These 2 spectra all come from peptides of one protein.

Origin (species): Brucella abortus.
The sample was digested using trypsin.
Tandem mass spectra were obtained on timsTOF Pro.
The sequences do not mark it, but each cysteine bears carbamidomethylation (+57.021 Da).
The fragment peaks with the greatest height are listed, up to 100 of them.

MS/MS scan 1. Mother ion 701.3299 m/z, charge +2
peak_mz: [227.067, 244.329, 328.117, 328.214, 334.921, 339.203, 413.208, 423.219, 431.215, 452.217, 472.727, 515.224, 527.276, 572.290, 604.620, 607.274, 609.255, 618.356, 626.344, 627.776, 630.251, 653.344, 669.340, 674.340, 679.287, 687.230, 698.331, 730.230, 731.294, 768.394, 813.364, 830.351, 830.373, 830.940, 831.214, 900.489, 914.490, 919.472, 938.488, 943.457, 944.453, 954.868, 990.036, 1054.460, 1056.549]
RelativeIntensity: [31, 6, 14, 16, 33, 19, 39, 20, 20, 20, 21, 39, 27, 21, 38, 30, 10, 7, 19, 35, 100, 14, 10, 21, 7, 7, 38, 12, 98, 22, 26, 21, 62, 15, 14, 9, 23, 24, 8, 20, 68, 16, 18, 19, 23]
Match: EDTILVTDPFHD, 99%
Fragment annotation:
| m/z | ion |
|---|---|
| 227.067 | b2-H2O+ |
| 328.117 | b3-H2O+ |
| 515.224 | y4+ |
| 572.290 | b5+ |
| 630.251 | y5+ |
| 653.344 | b6-H2O+ |
| 731.294 | y6+ |
| 830.373 | y7+ |
| 943.457 | y8+ |
| 1056.549 | y9+ |

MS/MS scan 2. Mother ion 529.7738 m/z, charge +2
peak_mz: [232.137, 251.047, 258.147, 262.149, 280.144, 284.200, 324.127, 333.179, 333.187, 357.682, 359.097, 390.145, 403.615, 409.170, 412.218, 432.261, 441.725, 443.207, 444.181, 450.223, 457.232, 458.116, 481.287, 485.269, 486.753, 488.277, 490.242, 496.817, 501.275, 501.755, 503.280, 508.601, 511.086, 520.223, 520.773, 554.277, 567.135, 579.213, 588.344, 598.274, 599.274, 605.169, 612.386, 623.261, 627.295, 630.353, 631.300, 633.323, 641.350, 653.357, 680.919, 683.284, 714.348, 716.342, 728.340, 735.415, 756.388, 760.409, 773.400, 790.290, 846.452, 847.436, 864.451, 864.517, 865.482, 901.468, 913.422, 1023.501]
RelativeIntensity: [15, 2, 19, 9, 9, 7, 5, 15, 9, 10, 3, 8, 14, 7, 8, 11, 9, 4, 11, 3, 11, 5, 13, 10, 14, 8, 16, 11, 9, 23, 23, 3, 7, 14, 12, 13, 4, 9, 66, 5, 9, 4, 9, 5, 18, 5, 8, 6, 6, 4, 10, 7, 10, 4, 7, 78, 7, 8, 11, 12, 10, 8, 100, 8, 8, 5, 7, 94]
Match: GHEFGVVTGR, 99%
Fragment annotation:
| m/z | ion |
|---|---|
| 232.137 | y2+ |
| 324.127 | b3+ |
| 333.187 | y3+ |
| 432.261 | y4+ |
| 520.773 | p-H2O++ |
| 588.344 | y6+ |
| 627.295 | b6+ |
| 735.415 | y7+ |
| 846.452 | y8-H2O+ |
| 847.436 | y8-NH3+ |
| 864.451 | y8+ |

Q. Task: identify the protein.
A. Adenylosuccinate synthetase (purA, P0C115).

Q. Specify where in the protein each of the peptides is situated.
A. GHEFGVVTGR (293-302), EDTILVTDPFHD (418-429).

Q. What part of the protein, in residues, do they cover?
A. They cover 5% of the protein, 22 of its 429 residues.